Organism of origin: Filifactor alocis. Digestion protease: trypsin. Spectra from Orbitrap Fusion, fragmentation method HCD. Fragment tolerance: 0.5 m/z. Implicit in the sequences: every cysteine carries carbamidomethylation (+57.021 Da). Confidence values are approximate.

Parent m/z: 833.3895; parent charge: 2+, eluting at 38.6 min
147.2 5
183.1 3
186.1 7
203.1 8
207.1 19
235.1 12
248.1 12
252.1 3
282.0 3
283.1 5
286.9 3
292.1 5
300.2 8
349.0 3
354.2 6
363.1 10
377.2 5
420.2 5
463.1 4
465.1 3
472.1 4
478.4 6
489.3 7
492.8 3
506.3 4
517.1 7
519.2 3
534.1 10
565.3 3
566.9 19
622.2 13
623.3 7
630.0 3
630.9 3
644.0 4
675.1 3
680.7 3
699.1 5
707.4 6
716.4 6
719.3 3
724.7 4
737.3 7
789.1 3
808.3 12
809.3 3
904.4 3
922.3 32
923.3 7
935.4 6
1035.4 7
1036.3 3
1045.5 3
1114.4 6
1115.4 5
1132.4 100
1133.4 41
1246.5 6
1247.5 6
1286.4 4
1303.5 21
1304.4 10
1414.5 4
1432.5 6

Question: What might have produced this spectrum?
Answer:
- AYQGNPINADGSTETK (99%)

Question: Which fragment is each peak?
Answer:
a2	207.1
b2	235.1
y2	248.1
b3	363.1
y3	377.2
b4	420.2
a5	506.3
b5-NH3	517.1
b5	534.1
y5	565.3
y11++	566.9
y6	622.2
y6 isotope	623.3
y7-H2O	719.3
y7	737.3
y8	808.3
y8 isotope	809.3
y9-H2O	904.4
y9	922.3
y9 isotope	923.3
y10	1035.4
y10 isotope	1036.3
y11-H2O	1114.4
y11	1132.4
y11 isotope	1133.4
y12	1246.5
y13	1303.5
y13 isotope	1304.4
y14-NH3	1414.5

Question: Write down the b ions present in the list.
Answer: b2, b3, b4 and b5.